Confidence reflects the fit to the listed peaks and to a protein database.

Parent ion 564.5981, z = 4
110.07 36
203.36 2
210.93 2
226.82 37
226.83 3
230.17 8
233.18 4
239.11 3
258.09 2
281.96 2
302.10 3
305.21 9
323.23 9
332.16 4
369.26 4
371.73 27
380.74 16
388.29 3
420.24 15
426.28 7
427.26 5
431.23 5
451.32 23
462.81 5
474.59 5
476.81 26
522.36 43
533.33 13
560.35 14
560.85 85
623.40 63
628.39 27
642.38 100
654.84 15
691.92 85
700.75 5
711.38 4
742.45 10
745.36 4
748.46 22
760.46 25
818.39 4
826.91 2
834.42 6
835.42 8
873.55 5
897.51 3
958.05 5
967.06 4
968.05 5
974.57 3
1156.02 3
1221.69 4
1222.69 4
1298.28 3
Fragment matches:
- 451.32: y1 +K[+304.2071]
- 522.36: y2 +A
- 623.40: y3 +T
- 760.46: y4 +H
- 380.74: y4^2
- 873.55: y5 +I
- 369.26: b1^2 +[+304.2071]-K[+304.2071]
- 426.28: b2^2 +N
- 476.81: b3^2 +T
- 560.85: b5^2 +PA
- 642.38: b6^2 +Y
- 691.92: b7^2 +V
- 748.46: b8^2 +I
- 742.45: y4-H2O
- 371.73: y4-H2O^2
- 239.11: int(HT)
- 332.16: int(PAY)
- 431.23: int(PAYV)
- 110.07: immonium H
- 305.21: tag ion
First choice: [+304.2071]-K[+304.2071]NTPAYVIHTAK[+304.2071]
Probability correct: 0.99
Modifications: a TMTpro tag on the N-terminus, a TMTpro tag on K1 and a TMTpro tag on K12
Calculated monoisotopic mass: 2254.3619 Da
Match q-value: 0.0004
Protein: TatD related DNase (tatD, Q6MP26)
Species: Bdellovibrio bacteriovorus
Neutral mass: 2254.363 Da

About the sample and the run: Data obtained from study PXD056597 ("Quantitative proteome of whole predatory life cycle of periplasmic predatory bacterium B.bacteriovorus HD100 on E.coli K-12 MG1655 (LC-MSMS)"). The sample was obtained from Bdellovibrio bacteriovorus HD100. Conditions of this sample: strain: HD100 and K-12 MG1655; material: cell pellet; genotype: wild type; medium: Ca/HEPES buffer. Digestion of the proteins employed trypsin. Recorded on Orbitrap Fusion Lumos.